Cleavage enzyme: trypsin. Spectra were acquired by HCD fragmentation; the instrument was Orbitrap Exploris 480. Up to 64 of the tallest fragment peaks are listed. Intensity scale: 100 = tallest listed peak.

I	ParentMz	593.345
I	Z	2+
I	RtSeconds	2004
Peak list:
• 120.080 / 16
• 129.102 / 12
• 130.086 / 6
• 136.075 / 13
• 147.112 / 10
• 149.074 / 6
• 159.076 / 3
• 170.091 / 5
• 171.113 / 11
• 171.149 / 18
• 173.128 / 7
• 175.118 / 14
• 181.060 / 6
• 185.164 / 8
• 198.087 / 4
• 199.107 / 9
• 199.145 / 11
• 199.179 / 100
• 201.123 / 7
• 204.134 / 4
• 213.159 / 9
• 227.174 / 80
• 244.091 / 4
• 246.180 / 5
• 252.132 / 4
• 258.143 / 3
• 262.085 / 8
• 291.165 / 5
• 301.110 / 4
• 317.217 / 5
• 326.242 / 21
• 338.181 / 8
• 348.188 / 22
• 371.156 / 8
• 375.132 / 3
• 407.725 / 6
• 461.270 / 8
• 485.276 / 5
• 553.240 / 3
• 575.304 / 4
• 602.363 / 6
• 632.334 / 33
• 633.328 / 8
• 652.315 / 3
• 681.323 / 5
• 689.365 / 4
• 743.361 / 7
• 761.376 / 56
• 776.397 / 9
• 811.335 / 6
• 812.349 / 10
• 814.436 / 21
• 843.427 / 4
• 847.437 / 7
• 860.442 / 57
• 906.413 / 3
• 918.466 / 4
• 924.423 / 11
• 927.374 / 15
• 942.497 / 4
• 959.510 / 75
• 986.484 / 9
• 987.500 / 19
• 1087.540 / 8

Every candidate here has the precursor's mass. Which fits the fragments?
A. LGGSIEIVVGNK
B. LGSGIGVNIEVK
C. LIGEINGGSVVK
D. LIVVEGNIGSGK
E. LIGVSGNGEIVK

(D)
Matching the b and y ions to the spectrum gives 2 for A, 5 for B, 4 for C, 11 for D and 4 for E.

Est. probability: 99%
Assignments: 129.102 y1-H2O; 130.086 y1-NH3; 147.112 y1; 171.113 int(IG); 171.149 int(VV-CO); 185.164 int(IV-CO); 199.145 int(VV); 199.179 a2; 204.134 y2; 213.159 int(IV); 227.174 b2; 258.143 int(IGS); 291.165 y3; 326.242 b3; 348.188 y4; 461.270 y5; 632.334 y7; 743.361 y8-H2O; 761.376 y8; 860.442 y9; 959.510 y10